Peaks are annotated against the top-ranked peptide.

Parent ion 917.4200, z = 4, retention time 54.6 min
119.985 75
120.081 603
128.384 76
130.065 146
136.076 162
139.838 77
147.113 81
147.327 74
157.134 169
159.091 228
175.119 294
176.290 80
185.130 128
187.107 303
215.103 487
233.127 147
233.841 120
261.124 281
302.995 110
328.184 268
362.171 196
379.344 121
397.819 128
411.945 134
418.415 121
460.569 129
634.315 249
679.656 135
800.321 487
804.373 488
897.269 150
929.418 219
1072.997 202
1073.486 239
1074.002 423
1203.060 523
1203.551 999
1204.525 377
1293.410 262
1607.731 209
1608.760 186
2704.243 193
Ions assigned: 175.119 -> y1 +R, 634.315 -> y6, 1607.731 -> y14, 804.373 -> y14^2, 929.418 -> y16^2 +SY, 1072.997 -> y18^2 +TW, 1203.060 -> y20^2 +PY, 362.171 -> PYT internal, 120.081 -> Imm-F, 136.076 -> Imm-Y, 159.091 -> Imm-W, 1203.551 -> y20^2 isotope
Proposed peptide: [+42.0106]-IVEDC[+57.0215]SGIQFAPYTWSYPEIDKDFESSGLDR
Probability: 60%
Could also be: nothing close
Precursor neutral mass: 3665.651 Da

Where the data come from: Material from Homo sapiens was analysed. Peptides were fragmented with HCD.